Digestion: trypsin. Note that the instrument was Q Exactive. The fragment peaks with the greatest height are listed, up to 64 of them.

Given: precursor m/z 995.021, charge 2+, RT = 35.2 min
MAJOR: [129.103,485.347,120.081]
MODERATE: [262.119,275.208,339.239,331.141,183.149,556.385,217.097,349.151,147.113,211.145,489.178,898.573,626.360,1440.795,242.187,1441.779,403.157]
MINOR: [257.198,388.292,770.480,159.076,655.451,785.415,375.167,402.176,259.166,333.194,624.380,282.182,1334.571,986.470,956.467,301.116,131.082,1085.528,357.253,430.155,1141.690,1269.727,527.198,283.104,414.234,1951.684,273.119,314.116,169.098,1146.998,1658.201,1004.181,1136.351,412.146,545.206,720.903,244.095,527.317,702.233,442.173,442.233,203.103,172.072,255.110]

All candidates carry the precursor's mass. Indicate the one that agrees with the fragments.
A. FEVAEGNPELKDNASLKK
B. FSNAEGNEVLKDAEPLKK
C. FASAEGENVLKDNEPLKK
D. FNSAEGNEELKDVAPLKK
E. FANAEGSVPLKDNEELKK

Pick D, FNSAEGNEELKDVAPLKK. The b and y ion matches total 3 for A, 9 for B, 4 for C, 14 for D and 3 for E.

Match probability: 0.99
Fragment ions:
120.081	immonium F
129.103	y1-H2O
131.082	int(SA-CO)
147.113	y1
159.076	int(SA)
169.098	int(AP)
172.072	int(GN)
183.149	int(PL-CO)
211.145	int(PL)
242.187	int(LK)
244.095	int(NE)
255.110	int(NSA-H2O)
257.198	y2-H2O
262.119	b2
273.119	int(NSA)
275.208	y2
282.182	int(APL)
283.104	int(EGN-H2O)
301.116	int(EGN)
331.141	b3-H2O
339.239	int(PLK)
349.151	b3
388.292	y3
402.176	b4-H2O
403.157	b4-NH3
414.234	int(KDVA)
430.155	int(EGNE)
485.347	y4
556.385	y5
626.360	y11-H2O++
655.451	y6
720.903	y13++
770.480	y7
898.573	y8
1269.727	y11
1334.571	b12
1440.795	y13